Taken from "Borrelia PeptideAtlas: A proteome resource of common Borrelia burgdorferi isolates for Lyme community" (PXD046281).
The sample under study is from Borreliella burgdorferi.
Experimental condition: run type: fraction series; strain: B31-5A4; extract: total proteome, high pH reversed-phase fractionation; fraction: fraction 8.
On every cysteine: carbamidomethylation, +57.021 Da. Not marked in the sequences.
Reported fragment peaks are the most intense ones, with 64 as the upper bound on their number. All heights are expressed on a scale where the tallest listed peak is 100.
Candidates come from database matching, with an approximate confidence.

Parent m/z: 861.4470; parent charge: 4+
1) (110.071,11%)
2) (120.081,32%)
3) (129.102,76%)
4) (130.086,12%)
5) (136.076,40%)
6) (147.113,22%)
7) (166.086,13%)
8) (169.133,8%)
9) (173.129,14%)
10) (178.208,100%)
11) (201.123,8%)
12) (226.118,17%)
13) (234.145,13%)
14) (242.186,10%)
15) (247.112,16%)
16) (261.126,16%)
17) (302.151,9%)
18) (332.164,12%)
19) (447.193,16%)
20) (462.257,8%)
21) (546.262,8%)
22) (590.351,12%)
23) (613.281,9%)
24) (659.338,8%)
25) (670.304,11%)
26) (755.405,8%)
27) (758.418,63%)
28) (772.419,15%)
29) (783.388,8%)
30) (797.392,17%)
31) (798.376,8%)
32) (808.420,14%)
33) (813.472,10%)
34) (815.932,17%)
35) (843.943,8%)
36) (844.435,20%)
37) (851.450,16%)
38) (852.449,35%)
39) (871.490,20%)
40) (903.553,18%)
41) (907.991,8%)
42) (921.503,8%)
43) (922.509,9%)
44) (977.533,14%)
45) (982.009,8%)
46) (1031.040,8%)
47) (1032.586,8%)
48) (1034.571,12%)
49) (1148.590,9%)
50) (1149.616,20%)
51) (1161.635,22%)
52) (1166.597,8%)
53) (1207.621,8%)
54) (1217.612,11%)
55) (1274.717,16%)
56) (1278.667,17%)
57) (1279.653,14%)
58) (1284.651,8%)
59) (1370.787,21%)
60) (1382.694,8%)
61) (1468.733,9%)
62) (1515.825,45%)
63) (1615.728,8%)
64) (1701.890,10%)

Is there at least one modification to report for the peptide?
Reportable modification: yes; oxidation on M14.

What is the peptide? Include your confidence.
1) LKESNSIVYNSFVM(+15.99)LADPGSIEESLLKDISK | high, 99%

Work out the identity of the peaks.
120.081 (F immonium), 129.102 (y1-H2O+), 130.086 (y1-NH3+), 136.076 (Y immonium), 147.113 (y1+), 173.129 (int(SI-CO)), 201.123 (int(SI)), 234.145 (y2+), 242.186 (b2+), 247.112 (int(VM(+15.99))), 261.126 (int(M(+15.99)L)), 332.164 (int(M(+15.99)LA)), 447.193 (int(M(+15.99)LAD)), 462.257 (y4+), 590.351 (y5+), 613.281 (int(PGSIEE)), 659.338 (b6+), 758.418 (y14++), 772.419 (b7+), 815.932 (y15++), 851.450 (y16++), 871.490 (b8+), 903.553 (y8+), 907.991 (y17++), 1031.040 (y19++), 1032.586 (y9+), 1148.590 (b10+), 1161.635 (y10+), 1217.612 (b11-H2O+), 1274.717 (y11+), 1382.694 (b12+), 1515.825 (y14+), 1701.890 (y16+)